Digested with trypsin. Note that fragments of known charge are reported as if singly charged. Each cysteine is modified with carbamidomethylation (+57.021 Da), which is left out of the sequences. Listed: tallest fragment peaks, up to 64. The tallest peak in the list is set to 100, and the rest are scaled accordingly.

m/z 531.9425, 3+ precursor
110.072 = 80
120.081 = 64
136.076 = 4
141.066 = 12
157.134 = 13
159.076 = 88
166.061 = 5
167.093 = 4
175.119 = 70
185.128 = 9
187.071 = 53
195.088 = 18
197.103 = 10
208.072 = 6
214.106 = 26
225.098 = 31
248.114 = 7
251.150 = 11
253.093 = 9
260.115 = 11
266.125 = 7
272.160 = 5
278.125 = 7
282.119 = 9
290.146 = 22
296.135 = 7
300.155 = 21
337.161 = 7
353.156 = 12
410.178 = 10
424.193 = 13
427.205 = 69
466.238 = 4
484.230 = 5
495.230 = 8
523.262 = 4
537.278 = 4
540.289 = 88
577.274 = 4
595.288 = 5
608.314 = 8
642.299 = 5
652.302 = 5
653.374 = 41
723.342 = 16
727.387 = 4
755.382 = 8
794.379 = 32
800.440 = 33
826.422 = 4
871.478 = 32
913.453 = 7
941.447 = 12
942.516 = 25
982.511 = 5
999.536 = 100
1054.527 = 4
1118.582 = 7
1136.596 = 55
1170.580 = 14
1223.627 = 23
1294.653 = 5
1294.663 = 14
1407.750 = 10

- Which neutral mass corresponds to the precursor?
  It comes to 1592.806 Da, via (m/z − 1.00728) × 3.

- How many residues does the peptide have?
  15 residues.

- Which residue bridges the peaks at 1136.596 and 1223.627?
  The two peaks differ by 87.031; this matches serine (S), residue mass 87.032.

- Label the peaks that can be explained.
  m/z 175.12: y1 +R
m/z 290.15: y2 +D
m/z 427.21: y3 +H
m/z 214.11: y3(2+)
m/z 540.29: y4 +L
m/z 653.37: y5 +L
m/z 800.44: y6 +F
m/z 871.48: y7 +A
m/z 942.52: y8 +A
m/z 999.54: y9 +G
m/z 1136.60: y10 +H
m/z 1223.63: y11 +S
m/z 1294.66: y12 +A
m/z 1407.75: y13 +L
m/z 187.07: b2 +DA
m/z 300.16: b3 +L
m/z 595.29: b6 +ASH
m/z 652.30: b7 +G
m/z 723.34: b8 +A
m/z 794.38: b9 +A
m/z 941.45: b10 +F
m/z 1054.53: b11 +L
m/z 410.18: y3-NH3
m/z 523.26: y4-NH3
m/z 982.51: y9-NH3
m/z 1118.58: y10-H2O
m/z 577.27: b6-H2O
m/z 159.08: a2
m/z 272.16: a3
m/z 913.45: a10
m/z 157.13: int. AL-CO
m/z 167.09: int. HG-CO
m/z 185.13: int. AL
m/z 195.09: int. HG
m/z 197.10: int. SH-CO
m/z 225.10: int. SH
m/z 251.15: int. LH
m/z 253.09: int. HD
m/z 266.13: int. HGA
m/z 278.13: int. ASH-H2O
m/z 282.12: int. SHG
m/z 296.14: int. ASH
m/z 337.16: int. HGAA
m/z 353.16: int. ASHG
m/z 110.07: immonium H
m/z 120.08: immonium F

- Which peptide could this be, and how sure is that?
  DALASHGAAFLLHDR [99%]

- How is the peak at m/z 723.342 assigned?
  The ion observed at m/z 723.342 is b8. It represents the first 8 residues (DALASHGA), charge 1+.

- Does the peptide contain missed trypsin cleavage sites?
  Zero missed sites.

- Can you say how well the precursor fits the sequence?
  The mass error is -0.2 ppm, as the calculated m/z is 531.9426.

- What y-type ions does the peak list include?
  y1, y2, y3, y4, y5, y6, y7, y8, y9, y10, y11, y12 and y13.